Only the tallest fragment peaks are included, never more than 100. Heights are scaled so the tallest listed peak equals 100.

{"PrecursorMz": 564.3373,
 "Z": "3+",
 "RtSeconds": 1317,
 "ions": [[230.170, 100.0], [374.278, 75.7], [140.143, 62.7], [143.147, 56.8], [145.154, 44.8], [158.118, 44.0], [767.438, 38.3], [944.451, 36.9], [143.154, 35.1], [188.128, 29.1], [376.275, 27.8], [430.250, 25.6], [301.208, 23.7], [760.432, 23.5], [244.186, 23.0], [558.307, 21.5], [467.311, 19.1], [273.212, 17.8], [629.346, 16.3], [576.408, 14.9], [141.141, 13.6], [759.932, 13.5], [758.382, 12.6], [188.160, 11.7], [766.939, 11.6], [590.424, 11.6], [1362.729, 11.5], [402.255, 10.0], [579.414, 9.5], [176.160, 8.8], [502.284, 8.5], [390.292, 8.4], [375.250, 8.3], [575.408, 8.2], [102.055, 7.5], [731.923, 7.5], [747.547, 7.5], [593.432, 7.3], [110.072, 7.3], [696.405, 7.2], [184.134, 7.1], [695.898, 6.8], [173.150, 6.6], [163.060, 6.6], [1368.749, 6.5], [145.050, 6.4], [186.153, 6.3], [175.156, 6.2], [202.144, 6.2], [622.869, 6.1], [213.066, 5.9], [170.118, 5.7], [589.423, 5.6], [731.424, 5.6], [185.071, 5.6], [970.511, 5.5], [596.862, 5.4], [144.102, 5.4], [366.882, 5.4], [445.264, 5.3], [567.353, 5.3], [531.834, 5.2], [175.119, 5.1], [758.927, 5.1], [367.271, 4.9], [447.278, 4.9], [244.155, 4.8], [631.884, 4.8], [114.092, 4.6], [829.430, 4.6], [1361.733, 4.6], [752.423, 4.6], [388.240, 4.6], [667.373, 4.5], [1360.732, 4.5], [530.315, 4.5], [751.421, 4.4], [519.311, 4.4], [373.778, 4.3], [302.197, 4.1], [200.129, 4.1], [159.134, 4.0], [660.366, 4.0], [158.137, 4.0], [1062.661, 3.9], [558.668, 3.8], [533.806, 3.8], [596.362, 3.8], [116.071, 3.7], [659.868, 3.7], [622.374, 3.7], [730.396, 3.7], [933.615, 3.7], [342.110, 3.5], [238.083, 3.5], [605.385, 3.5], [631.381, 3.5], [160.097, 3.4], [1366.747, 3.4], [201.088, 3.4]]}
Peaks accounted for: none
Best match: no peptide assigned
Observed mass: 1689.990 Da

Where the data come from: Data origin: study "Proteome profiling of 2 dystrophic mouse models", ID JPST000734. Sampled organism(s): Mus musculus. Sample conditions: strain: C57BL/6 background; material: tibialis anterior muscle; health: mixed: healthy and Duchenne muscular dystrophy models; time: 16 weeks of age; multiplexed genotypes: wild type, mdx, mdx52 (3 mice each); fraction: IEF fraction 63. The protease used was trypsin. Instrument: Q Exactive, HCD.